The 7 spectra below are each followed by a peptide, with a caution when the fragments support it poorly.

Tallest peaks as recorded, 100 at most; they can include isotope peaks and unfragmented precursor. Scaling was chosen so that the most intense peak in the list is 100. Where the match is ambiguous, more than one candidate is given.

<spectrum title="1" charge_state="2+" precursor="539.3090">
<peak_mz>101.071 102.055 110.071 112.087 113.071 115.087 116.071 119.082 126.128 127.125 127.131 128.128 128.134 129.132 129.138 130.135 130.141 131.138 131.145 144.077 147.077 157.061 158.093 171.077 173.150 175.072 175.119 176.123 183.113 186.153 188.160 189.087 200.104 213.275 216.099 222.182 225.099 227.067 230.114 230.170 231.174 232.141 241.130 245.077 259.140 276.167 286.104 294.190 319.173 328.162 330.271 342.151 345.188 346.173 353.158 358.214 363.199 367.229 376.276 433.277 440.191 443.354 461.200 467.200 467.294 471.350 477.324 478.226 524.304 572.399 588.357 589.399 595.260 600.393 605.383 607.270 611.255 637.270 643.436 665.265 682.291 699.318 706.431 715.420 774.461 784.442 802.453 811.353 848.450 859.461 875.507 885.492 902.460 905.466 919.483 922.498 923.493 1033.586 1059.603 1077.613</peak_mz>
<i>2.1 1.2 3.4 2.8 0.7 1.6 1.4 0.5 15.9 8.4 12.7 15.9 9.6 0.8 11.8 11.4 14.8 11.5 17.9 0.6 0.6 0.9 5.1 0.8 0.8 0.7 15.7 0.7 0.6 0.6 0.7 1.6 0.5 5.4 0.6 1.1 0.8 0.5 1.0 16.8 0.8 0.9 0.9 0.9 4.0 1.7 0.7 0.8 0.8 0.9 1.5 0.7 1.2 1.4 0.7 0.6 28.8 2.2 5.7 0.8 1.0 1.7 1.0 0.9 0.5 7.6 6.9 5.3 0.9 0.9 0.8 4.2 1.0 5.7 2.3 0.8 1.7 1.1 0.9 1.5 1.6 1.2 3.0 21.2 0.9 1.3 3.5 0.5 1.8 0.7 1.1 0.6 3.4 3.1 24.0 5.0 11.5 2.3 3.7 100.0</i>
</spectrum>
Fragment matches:
175.119  y1
276.167  y2
363.199  y3
478.226  y4
607.270  y5
471.350  b2
600.393  b3
715.420  b4
358.214  b4²⁺
802.453  b5
158.093  y1-NH3
259.140  y2-NH3
345.188  y3-H2O
346.173  y3-NH3
461.200  y4-NH3
784.442  b5-H2O
885.492  b6-H2O
330.271  a1
443.354  a2
572.399  a3
774.461  a5
1077.613  p
102.055  Imm-E
112.087  Imm-R-NH3
230.170  cleaved tag
126.128  reporter ion
127.125  reporter ion
127.131  reporter ion
128.128  reporter ion
128.134  reporter ion
129.132  reporter ion
129.138  reporter ion
130.135  reporter ion
130.141  reporter ion
131.138  reporter ion
131.145  reporter ion
176.123  y1 M+1
231.174  cleaved tag M+1
Possible peptides: {"(tmt)-KLEDSTR": "65%", "K(tmt)LEDSTR": "15%"}
Positional isomers that this scan does not fully resolve.

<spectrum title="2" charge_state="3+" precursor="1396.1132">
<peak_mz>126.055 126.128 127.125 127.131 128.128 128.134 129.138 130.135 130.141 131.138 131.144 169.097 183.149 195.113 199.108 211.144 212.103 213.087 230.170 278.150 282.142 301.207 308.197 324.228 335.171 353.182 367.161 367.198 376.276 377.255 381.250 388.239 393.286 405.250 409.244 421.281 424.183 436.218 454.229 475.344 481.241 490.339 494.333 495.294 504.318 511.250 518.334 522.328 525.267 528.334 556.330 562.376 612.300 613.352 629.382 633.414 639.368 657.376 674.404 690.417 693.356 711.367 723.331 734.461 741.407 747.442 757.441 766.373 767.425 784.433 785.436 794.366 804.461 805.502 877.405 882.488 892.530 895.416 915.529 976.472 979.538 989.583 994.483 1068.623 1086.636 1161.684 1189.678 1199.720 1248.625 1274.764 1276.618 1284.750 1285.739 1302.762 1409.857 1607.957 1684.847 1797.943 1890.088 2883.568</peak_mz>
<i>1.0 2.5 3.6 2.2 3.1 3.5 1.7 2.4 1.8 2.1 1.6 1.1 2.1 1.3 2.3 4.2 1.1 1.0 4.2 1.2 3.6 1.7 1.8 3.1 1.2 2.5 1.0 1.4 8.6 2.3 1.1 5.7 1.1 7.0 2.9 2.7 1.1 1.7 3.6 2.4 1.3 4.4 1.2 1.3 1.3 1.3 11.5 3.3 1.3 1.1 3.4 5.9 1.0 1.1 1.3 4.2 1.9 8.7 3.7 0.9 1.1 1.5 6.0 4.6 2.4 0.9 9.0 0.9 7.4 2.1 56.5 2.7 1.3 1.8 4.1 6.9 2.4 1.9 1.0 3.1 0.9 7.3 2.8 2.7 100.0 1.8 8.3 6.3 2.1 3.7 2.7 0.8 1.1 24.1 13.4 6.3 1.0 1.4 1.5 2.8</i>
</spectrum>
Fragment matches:
376.276  y1
475.344  y2
562.376  y3
633.414  y4
734.461  y5
805.502  y6
892.530  y7
989.583  y8
495.294  y8²⁺
1086.636  y9
1199.720  y10
1409.857  y12
1607.957  y14
1890.088  y18
2883.568  y29
301.207  b1
388.239  b2
556.330  b4
657.376  b5
785.436  b6
882.488  b7
979.538  b8
1189.678  b10
1302.762  b11
1068.623  y9-H2O
747.442  y13-NH3²⁺
639.368  b5-H2O
767.425  b6-H2O
1284.750  b11-H2O
1285.739  b11-NH3
528.334  a4
629.382  a5
757.441  a6
1161.684  a10
1274.764  a11
169.097  PA internal
183.149  PL-CO internal
195.113  PP internal
199.108  PT internal
211.144  PL internal
212.103  GGP internal
213.087  PD internal
308.197  PPL internal
324.228  PLL internal
353.182  PPSA internal
367.198  PAPT internal
405.250  PPPL internal
409.244  PTPL internal
421.281  PPLL internal
454.229  PPSAT internal
511.250  PPSATG internal
518.334  PPPLL internal
522.328  PTPLL internal
525.267  PPSATA internal
230.170  cleaved tag
126.128  reporter ion
127.125  reporter ion
127.131  reporter ion
128.128  reporter ion
128.134  reporter ion
129.138  reporter ion
130.135  reporter ion
130.141  reporter ion
131.138  reporter ion
131.144  reporter ion
Possible peptides: {"(tmt)-ASPATQPPPLLPPSATGPDATVGGPAPTPLLPPSATASVK(tmt) picked at isotope +1": "99%"}
Cleavages seen: 22 of 39 | Protein match: KH domain-containing, RNA-binding, signal transduction-associated protein 1 (KHDRBS1, Q07666)

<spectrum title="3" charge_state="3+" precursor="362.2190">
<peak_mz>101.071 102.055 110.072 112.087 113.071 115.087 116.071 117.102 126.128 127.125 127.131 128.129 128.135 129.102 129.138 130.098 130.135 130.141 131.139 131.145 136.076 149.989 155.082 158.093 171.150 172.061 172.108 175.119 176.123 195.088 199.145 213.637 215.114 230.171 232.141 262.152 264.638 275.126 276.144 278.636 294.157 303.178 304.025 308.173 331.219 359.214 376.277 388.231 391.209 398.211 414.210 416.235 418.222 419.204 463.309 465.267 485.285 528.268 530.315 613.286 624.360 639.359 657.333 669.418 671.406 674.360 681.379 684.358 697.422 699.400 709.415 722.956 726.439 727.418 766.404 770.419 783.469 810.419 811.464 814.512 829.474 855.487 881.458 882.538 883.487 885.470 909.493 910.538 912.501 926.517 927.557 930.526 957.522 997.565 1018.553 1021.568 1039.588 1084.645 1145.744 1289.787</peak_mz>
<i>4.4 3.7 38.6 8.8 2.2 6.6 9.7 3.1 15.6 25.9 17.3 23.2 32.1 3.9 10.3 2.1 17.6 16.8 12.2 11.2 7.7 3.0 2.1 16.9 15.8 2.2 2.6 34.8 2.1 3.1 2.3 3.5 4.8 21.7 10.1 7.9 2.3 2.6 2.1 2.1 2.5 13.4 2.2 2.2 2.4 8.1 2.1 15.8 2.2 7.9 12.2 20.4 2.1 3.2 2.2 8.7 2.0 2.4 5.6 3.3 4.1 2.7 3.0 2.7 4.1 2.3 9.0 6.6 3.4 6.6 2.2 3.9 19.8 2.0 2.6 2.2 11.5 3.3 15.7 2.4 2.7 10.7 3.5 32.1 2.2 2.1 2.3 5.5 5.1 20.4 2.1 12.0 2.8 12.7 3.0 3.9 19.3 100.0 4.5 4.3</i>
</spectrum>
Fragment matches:
175.119  y1
388.231  y4
669.418  y6
726.439  y7
359.214  b1
416.235  b2
697.422  b4
811.464  b6
910.538  b7
158.093  y1-NH3
709.415  y7-NH3
331.219  a1
783.469  a6
882.538  a7
1084.645  p
102.055  Imm-E
112.087  Imm-R-NH3
230.171  cleaved tag
126.128  reporter ion
127.125  reporter ion
127.131  reporter ion
128.129  reporter ion
128.135  reporter ion
129.138  reporter ion
130.135  reporter ion
130.141  reporter ion
131.139  reporter ion
131.145  reporter ion
176.123  y1 M+1
Possible peptides: {"(tmt)-EGPR(me2)GGVR": "90%"}
Cleavages seen: 5 of 7 | Protein match: Ataxin-2-like protein (ATXN2L, Q8WWM7)

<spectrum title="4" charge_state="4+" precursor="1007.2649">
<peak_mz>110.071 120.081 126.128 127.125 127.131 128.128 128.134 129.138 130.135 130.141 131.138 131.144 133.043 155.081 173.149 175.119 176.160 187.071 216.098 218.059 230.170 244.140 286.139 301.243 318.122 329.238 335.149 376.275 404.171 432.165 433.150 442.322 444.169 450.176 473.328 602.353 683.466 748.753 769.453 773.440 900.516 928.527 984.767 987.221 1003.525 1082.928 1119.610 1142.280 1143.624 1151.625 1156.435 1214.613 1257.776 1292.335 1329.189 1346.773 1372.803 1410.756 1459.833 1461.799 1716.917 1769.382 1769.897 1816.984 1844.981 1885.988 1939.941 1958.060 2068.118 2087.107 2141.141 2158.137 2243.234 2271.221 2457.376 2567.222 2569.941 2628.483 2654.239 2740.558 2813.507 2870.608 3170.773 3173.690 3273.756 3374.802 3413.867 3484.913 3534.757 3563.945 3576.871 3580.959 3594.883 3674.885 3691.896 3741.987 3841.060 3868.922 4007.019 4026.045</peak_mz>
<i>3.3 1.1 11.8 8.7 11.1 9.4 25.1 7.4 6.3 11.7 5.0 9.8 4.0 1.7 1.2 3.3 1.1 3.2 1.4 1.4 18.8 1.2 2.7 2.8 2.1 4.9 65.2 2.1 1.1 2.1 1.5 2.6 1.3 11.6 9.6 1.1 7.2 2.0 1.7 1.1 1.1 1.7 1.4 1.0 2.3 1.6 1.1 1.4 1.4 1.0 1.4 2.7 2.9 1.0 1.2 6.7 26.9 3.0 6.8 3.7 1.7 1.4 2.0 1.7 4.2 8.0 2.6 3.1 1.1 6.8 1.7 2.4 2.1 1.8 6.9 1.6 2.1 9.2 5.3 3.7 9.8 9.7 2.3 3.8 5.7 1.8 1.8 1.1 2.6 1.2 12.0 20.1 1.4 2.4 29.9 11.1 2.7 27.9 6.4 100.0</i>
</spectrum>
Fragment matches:
175.119  y1
335.149  y2
450.176  y3
1156.435  y10
1939.941  y15
2567.222  y20
2654.239  y21
329.238  b1
442.322  b2
602.353  b3
900.516  b6
1257.776  b7
1372.803  b8
1459.833  b9
1716.917  b11
1844.981  b12
1958.060  b13
2087.107  b14
2158.137  b15
2271.221  b16
2628.483  b17
2870.608  b19
3273.756  b23
3374.802  b24
3576.871  b26
3691.896  b27
318.122  y2-NH3
432.165  y3-H2O
433.150  y3-NH3
3674.885  b27-NH3
301.243  a1
1816.984  a12
2243.234  a16
4026.045  p
218.059  C(cam)G internal
133.043  Imm-C(cam)
230.170  cleaved tag
126.128  reporter ion
127.125  reporter ion
127.131  reporter ion
128.128  reporter ion
128.134  reporter ion
129.138  reporter ion
130.135  reporter ion
130.141  reporter ion
131.138  reporter ion
131.144  reporter ion
Possible peptides: {"(tmt)-VLC(cam)QGLK(tmt)DSPC(cam)QLEALK(tmt)LESC(cam)GVTSDN(deam)C(cam)R": "99%"}
Cleavages seen: 20 of 28 | Protein match: Ribonuclease inhibitor (RNH1, P13489)

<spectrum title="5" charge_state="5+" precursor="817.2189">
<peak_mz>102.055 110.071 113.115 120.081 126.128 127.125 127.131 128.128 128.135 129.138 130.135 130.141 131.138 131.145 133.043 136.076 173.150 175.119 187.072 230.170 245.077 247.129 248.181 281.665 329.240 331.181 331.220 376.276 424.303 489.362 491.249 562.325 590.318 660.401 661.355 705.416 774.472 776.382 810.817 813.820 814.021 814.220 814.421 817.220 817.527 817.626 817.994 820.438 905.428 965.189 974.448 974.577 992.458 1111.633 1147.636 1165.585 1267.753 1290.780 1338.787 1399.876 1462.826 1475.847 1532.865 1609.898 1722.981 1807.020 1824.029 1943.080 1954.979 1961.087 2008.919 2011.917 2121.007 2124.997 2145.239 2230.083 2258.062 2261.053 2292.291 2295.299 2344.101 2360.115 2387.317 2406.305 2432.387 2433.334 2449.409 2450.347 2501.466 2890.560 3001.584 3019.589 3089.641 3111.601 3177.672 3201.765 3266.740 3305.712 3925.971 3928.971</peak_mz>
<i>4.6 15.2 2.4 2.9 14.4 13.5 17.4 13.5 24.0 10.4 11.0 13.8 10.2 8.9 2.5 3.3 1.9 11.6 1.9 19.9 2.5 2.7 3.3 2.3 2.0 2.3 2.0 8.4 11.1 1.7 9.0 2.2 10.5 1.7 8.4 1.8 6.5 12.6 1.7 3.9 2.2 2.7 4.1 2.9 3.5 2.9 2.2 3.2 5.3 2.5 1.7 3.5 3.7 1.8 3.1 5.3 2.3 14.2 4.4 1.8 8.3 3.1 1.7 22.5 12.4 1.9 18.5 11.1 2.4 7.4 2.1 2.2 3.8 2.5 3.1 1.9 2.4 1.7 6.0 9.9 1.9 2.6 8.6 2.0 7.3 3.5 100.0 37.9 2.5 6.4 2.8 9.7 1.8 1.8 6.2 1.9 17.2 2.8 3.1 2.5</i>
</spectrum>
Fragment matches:
175.119  y1
660.401  y6
820.438  y7
1290.780  y9
1462.826  y11
1609.898  y12
1722.981  y13
1824.029  y14
1961.087  y15
2890.560  y21
3019.589  y22
3177.672  y24
331.220  b1
491.249  b2
590.318  b3
661.355  b4
776.382  b5
905.428  b6
992.458  b7
2008.919  b14
2360.115  b17
1943.080  y15-H2O
974.448  b7-H2O
562.325  a3
813.820  p-NH3⁵⁺
817.220  p⁵⁺
102.055  Imm-E
110.071  Imm-H
120.081  Imm-F
133.043  Imm-C(cam)
230.170  cleaved tag
126.128  reporter ion
127.125  reporter ion
127.131  reporter ion
128.128  reporter ion
128.135  reporter ion
129.138  reporter ion
130.135  reporter ion
130.141  reporter ion
131.138  reporter ion
131.145  reporter ion
814.021  p-NH3⁵⁺ M+1
814.220  p-NH3⁵⁺ M+2
814.421  p-NH3⁵⁺ M+3
Possible peptides: {"(tmt)-TC(cam)VADESAEN(-nh3)C(cam)DK(tmt)SLHTLFGDK(tmt)LC(cam)TVATLR": "70%"}

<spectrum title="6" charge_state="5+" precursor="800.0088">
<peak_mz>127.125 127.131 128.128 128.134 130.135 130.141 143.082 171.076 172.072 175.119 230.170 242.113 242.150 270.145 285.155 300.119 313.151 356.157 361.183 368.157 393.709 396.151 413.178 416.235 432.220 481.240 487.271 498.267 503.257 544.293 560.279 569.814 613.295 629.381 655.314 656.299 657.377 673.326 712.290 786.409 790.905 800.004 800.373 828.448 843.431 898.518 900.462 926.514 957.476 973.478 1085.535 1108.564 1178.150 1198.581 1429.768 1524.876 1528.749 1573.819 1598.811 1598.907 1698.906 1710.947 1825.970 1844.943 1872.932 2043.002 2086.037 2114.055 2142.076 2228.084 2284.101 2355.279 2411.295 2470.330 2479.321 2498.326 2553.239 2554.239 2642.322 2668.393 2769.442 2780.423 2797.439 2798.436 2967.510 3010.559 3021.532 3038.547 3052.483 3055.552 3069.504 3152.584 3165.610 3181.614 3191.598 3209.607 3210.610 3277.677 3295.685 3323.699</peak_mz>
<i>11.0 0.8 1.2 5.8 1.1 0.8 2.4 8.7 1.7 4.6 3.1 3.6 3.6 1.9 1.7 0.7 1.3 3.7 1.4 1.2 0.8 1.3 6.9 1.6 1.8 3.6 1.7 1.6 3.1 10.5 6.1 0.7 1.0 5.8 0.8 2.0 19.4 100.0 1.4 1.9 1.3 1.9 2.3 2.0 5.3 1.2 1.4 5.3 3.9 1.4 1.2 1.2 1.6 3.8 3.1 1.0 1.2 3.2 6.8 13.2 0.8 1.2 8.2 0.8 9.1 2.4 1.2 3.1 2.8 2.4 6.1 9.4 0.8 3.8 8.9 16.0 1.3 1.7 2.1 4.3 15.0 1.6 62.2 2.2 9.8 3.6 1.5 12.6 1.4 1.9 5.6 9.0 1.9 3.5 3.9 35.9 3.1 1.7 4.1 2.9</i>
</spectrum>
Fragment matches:
175.119  y1
361.183  y3
432.220  y4
503.257  y5
560.279  y6
673.326  y7
786.409  y8
393.709  y8²⁺
843.431  y9
957.476  y10
1085.535  y12
1198.581  y13
416.235  b2
487.271  b3
544.293  b4
657.377  b5
926.514  b8
1524.876  b12
1710.947  b14
1825.970  b15
2355.279  b18
1178.150  b18²⁺
3323.699  b29
1108.564  b29³⁺
655.314  y7-H2O
656.299  y7-NH3
3052.483  y28-H2O
2780.423  b23-H2O
3021.532  b26-H2O
629.381  a5
898.518  a8
3295.685  a29
800.004  p⁵⁺
143.082  AA internal
171.076  P(ox)G internal
172.072  NG internal
242.113  P(ox)GA internal
242.150  AGI internal
270.145  P(ox)GV internal
285.155  NGL internal
300.119  P(ox)GE internal
313.151  P(ox)GAA internal
356.157  P(ox)GAN internal
413.178  P(ox)GANG internal
230.170  cleaved tag
127.125  reporter ion
127.131  reporter ion
128.128  reporter ion
128.134  reporter ion
130.135  reporter ion
130.141  reporter ion
Possible peptides: {"(tmt)-GEAGIP(ox)GVP(ox)GAK(tmt)GEDGK(tmt)DGSP(ox)GEP(ox)GANGLP(ox)GAAGER": "70%"}

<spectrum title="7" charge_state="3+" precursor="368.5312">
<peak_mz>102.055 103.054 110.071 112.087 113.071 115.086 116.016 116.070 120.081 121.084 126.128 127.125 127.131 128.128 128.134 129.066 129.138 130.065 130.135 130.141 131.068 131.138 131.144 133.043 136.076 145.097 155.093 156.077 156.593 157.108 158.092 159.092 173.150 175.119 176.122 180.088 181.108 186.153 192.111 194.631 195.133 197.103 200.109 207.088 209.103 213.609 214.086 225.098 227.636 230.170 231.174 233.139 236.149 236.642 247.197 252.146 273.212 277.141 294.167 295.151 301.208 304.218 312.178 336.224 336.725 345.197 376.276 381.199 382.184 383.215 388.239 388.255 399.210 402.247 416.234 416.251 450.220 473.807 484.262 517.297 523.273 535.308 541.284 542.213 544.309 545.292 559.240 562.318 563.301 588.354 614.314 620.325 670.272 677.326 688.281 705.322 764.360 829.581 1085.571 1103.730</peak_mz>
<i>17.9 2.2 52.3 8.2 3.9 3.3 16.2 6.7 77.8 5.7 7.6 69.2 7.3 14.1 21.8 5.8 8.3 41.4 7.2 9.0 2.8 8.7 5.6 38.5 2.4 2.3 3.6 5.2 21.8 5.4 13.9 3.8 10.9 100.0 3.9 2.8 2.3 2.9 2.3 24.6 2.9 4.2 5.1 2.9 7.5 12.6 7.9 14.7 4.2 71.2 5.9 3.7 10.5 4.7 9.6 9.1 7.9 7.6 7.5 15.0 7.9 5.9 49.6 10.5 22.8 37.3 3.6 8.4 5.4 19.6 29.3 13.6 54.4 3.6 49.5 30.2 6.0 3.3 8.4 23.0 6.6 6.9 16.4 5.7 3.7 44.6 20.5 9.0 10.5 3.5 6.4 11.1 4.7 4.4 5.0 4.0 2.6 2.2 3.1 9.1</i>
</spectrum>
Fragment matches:
175.119  y1
312.178  y2
156.593  y2²⁺
383.215  y3
192.111  y3²⁺
484.262  y4
345.197  b1
620.325  b3
157.108  y1-H2O
158.092  y1-NH3
294.167  y2-H2O
295.151  y2-NH3
110.071  Imm-H
112.087  Imm-R-NH3
120.081  Imm-F
230.170  cleaved tag
126.128  reporter ion
127.125  reporter ion
127.131  reporter ion
128.128  reporter ion
128.134  reporter ion
129.138  reporter ion
130.135  reporter ion
130.141  reporter ion
131.138  reporter ion
131.144  reporter ion
121.084  Imm-F M+1
176.122  y1 M+1
231.174  cleaved tag M+1
Possible peptides: {"(tmt)-N(deam)FQTAHR": "95%"}
Cleavages seen: 5 of 6 | Protein match: PC4 and SFRS1-interacting protein (PSIP1, O75475)

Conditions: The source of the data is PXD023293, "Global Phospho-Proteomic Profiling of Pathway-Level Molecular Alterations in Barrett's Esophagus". Species of origin: Homo sapiens. Digestion was done with trypsin. The instrument used was Q Exactive HF-X. The peak lists were processed by MaxQuant, which moves fragments of known charge to their 1+ m/z.